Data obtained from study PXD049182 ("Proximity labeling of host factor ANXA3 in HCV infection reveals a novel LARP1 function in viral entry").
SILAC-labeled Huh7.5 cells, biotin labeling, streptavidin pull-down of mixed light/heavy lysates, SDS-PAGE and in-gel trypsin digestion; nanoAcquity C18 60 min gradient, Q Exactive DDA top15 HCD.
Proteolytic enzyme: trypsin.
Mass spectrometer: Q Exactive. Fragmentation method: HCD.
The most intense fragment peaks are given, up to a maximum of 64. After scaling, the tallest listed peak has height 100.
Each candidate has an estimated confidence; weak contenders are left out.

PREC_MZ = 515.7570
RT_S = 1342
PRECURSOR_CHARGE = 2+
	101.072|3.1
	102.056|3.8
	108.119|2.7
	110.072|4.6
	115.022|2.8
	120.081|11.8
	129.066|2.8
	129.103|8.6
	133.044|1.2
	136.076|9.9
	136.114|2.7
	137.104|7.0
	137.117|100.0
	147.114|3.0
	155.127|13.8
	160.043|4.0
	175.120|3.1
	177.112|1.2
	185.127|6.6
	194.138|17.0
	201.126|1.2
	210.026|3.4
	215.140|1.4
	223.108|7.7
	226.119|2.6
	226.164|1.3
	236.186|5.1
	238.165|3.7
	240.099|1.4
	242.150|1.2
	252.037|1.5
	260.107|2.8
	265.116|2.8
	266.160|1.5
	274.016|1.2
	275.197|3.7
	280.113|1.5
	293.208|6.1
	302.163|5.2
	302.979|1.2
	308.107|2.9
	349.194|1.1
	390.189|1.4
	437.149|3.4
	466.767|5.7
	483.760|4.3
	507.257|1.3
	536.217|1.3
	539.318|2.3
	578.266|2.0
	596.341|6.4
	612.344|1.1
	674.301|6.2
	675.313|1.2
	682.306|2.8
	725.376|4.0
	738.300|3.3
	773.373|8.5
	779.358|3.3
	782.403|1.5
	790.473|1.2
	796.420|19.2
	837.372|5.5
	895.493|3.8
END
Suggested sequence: GK(+8)VC(cam)FEM(ox)K(+8) - 0.99
Chemical formula: C31[13C]12H71N7[15N]4O13S2 | Mass error: +3.5 ppm | Intensity explained: 53% | Protein match: Heterogeneous nuclear ribonucleoprotein U (HNRNPU, Q00839) | Position in protein: 332-339 | Residues the ladder does not order: G1-K2, C4-E6
Matched peaks: y1-H2O = 137.117, b2 = 194.138, y1 = 155.127, F immonium = 120.081, y6-CH4SO = 773.373, b3 = 293.208, y6 = 837.372, y2 = 302.163, parent-CH4SO^2 = 483.760, E immonium = 102.056, y2-CH4SO = 238.165, b3-H2O = 275.197, y5 = 738.300, b2-NH3 = 177.112, C(cam) immonium = 133.044